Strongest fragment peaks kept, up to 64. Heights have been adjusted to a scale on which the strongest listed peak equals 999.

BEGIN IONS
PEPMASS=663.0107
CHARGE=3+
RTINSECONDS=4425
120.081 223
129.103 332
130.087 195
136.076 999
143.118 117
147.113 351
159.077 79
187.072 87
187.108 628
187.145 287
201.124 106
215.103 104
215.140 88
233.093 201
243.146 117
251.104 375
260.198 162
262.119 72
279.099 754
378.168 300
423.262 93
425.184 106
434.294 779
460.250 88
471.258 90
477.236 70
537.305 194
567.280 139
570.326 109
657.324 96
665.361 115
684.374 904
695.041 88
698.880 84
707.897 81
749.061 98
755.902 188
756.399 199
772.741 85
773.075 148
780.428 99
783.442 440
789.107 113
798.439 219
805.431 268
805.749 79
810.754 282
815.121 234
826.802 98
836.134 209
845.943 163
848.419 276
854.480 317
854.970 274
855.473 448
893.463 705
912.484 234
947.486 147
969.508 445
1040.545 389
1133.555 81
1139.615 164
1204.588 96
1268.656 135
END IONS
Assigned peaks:
y(1) +K: 147.11
y(2) +I: 260.20
y(3) +Y: 423.26
y(4) +N: 537.31
y(5) +F: 684.37
y(6) +V: 783.44
y(7) +A: 854.48
y(8) +D: 969.51
y(9) +A: 1040.55
y(10) +V: 1139.62
y(11) +E: 1268.66
y(12)++ +K: 698.88
y(13)++ +N: 755.90
y(14)++ +V: 805.43
y(15)++ +V: 854.97
y(16)++ +D: 912.48
b(2) +YD: 279.10
b(3) +V: 378.17
b(4) +V: 477.24
b(7) +NKE: 848.42
b(8) +V: 947.49
b(10) +AD: 1133.56
b(10)++: 567.28
b(11) +A: 1204.59
y(1)-H2O: 129.10
y(1)-NH3: 130.09
a(2): 251.10
internal AD-CO: 159.08
internal AD: 187.07
internal DV-CO: 187.11
internal DV: 215.10
internal NK: 243.15
internal FN: 262.12
internal FNY: 425.18
internal VNKE: 471.26
Imm-F: 120.08
Imm-Y: 136.08
y(13)++ 13C: 756.40
y(15)++ 13C: 855.47
What it could be:
- YDVVNKEVADAVFNYIK (confidence 0.99)
Modified residues: none; Molecular formula: C92H139N21O28; Precursor error: +0.2 ppm; Share of listed intensity explained: 69%; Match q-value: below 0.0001; Neutral mass: 1986.010 Da; Order not shown by the fragments: none

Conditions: Experimental condition: organism: mouse cecal microbiota; treatment: 100% U-13C glucose labelling; medium: deoxygenated M9 medium with 0.3 g/L sodium thioglycolate; setting: anaerobic incubation. Cleavage enzyme: trypsin. MS/MS on Orbitrap Fusion Lumos, fragmentation by HCD.